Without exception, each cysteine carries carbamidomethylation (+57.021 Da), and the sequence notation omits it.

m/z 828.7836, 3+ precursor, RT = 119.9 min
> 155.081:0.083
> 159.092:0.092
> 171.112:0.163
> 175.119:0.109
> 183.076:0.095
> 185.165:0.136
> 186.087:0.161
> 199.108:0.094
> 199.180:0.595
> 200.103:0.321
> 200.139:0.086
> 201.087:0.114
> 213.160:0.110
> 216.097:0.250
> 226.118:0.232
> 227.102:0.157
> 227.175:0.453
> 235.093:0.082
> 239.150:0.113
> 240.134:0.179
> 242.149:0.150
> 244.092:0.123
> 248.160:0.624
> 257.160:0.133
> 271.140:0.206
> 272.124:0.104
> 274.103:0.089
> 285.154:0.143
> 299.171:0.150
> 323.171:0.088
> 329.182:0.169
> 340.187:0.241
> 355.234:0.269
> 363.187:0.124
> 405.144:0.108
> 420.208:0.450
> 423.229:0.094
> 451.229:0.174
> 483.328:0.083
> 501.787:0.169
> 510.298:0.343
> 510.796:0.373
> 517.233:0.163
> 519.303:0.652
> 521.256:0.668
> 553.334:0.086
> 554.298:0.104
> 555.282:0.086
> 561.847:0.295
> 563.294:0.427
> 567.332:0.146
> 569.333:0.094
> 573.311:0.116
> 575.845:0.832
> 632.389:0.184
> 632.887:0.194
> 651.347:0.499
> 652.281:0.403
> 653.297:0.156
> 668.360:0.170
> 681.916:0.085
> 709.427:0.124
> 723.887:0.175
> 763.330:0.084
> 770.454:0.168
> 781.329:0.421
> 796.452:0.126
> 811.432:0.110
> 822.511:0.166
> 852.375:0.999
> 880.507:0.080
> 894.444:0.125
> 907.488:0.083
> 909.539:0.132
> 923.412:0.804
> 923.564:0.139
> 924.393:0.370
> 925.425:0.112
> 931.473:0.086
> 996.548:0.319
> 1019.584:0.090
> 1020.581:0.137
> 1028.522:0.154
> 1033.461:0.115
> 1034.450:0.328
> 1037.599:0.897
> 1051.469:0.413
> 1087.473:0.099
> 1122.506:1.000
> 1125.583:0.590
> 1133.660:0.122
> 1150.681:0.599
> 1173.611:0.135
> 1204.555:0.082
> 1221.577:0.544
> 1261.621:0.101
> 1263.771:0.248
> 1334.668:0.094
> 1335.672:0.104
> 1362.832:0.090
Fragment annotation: [(248.160, "y2 +TK"), (363.187, "y3 +D"), (420.208, "y4 +G"), (521.256, "y5 +T"), (852.375, "y8 +AEM"), (923.412, "y9 +A"), (1051.469, "y10 +Q"), (1122.506, "y11 +A"), (1221.577, "y12 +V"), (1334.668, "y13 +L"), (227.175, "b2 +LL"), (355.234, "b3 +Q"), (483.328, "b4 +K"), (709.427, "b6 +PE"), (822.511, "b7 +L"), (1037.599, "b9 +TN"), (519.303, "b9^2"), (1150.681, "b10 +L"), (575.845, "b10^2"), (1263.771, "b11 +L"), (632.389, "b11^2"), (1362.832, "b12 +V"), (681.916, "b12^2"), (763.330, "y7-H2O"), (1033.461, "y10-H2O"), (1034.450, "y10-NH3"), (517.233, "y10-H2O^2"), (1204.555, "y12-NH3"), (1019.584, "b9-H2O"), (510.298, "b9-H2O^2"), (1133.660, "b10-NH3"), (567.332, "b10-NH3^2"), (199.180, "a2"), (171.112, "internal VA"), (183.076, "internal AE-H2O"), (185.165, "internal LV-CO"), (199.108, "internal PE-CO"), (200.103, "internal AQ"), (201.087, "internal AE"), (213.160, "internal LV"), (216.097, "internal TN"), (227.102, "internal PE"), (242.149, "internal LQ"), (257.160, "internal QK"), (271.140, "internal AQA"), (272.124, "internal AAE"), (274.103, "internal TGD"), (299.171, "internal VAQ"), (329.182, "internal LTN"), (340.187, "internal PEL"), (405.144, "internal MTGD"), (668.360, "internal PELTNL"), (510.796, "b9-H2O^2 iso1"), (632.887, "b11^2 iso1"), (1335.672, "y13 iso1")]
Rank 1: LLQKPELTNLLVAQAAEMTGDTK
How sure: 99%
Calculated mass: 2483.3305 Da; Precursor mass error: -0.6 ppm; Order not shown by the fragments: P5-E6, T8-N9, A16-M18, T22-K23

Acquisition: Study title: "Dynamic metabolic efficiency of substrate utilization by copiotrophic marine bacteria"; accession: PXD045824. The study's record names Alteromonas macleodii and Ruegeria pomeroyi DSS-3. Sample conditions: strain: DSS-3; material: cells; medium: acetate. The peptides result from digestion with trypsin. Instrument of acquisition: Orbitrap Fusion.